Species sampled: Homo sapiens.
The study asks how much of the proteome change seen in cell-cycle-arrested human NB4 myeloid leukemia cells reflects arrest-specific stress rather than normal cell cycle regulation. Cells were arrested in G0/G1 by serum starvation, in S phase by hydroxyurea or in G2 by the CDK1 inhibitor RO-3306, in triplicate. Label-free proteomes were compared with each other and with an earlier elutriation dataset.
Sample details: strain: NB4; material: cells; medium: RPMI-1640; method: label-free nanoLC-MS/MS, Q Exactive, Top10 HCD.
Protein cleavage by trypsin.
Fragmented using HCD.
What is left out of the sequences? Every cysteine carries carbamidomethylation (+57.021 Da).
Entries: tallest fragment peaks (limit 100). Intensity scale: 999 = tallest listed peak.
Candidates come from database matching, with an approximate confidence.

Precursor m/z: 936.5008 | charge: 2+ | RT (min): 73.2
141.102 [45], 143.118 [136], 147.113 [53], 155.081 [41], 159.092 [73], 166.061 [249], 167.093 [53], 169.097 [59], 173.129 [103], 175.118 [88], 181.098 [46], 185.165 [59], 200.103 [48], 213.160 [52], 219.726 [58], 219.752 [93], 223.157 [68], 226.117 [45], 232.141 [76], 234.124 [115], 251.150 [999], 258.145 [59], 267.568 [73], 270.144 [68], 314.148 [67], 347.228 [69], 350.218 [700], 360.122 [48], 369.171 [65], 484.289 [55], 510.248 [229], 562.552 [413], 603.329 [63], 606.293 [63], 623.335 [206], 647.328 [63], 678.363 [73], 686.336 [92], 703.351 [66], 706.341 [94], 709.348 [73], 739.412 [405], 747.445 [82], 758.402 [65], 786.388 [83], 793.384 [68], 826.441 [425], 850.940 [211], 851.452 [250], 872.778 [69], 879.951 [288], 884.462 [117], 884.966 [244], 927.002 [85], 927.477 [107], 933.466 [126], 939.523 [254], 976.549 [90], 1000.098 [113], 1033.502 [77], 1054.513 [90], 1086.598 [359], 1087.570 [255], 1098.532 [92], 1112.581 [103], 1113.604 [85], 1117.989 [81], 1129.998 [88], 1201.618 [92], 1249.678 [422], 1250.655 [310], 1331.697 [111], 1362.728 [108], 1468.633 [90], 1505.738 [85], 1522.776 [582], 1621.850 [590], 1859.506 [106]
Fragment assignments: 147.113 y1, 223.157 a2, 251.150 b2, 347.228 y3, 350.218 b3, 484.289 y4, 510.248 b4, 623.335 b5, 739.412 y7, 758.402 a6, 786.388 b6, 826.441 y8, 879.951 y15 2+, 927.477 prec-H2O 2+, 933.466 b7, 939.523 y9, 1086.598 y10, 1249.678 y11, 1331.697 b11, 1362.728 y12, 1505.738 y13-NH3, 1522.776 y13, 1621.850 y14
Match: IHVCLYFISPTGHSLK [highly likely]
Mods: only the fixed ones
Error: +5.7 ppm
From protein: Septin-10 (SEPTIN10, Q9P0V9)
Species: Homo sapiens
Observed mass: 1870.987 Da
Stretches of unproven order: P10-T11, S14-L15